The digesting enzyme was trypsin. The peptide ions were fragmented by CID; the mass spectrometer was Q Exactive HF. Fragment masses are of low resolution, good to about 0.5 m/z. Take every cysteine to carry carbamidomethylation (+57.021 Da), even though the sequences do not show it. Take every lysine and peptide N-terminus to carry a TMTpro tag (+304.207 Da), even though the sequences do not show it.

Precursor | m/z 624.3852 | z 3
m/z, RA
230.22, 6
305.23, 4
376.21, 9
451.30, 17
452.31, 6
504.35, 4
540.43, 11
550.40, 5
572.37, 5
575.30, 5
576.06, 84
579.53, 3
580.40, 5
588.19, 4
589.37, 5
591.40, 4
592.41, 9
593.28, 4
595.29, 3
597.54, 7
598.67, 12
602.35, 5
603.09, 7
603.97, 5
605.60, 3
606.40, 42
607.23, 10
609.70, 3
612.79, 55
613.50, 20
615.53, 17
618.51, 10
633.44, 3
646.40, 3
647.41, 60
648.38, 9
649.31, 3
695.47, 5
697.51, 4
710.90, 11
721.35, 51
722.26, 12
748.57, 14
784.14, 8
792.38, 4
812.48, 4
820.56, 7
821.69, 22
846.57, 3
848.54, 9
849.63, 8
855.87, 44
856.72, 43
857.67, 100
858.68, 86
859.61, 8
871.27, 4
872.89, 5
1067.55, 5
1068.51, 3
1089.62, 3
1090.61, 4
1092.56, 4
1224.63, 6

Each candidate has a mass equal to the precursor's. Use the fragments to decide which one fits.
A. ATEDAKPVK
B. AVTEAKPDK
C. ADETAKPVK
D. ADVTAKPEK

Final answer: A, ATEDAKPVK. Series b and y, matched ions: 15 for A, 6 for B, 12 for C and 7 for D.

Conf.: 99%
Matched peaks: 376.21 b1 | 451.30 y1 | 452.31 y1 13C | 540.43 y4(2+) | 550.40 y2 | 576.06 y5(2+) | 606.40 b3 | 607.23 b3 13C | 612.79 b6(2+) | 618.51 p-H2O(3+) | 633.44 y6(2+) | 647.41 y3 | 648.38 y3 13C | 710.90 b8(2+) | 721.35 b4 | 722.26 b4 13C | 748.57 y8(2+) | 792.38 b5 | 1224.63 b6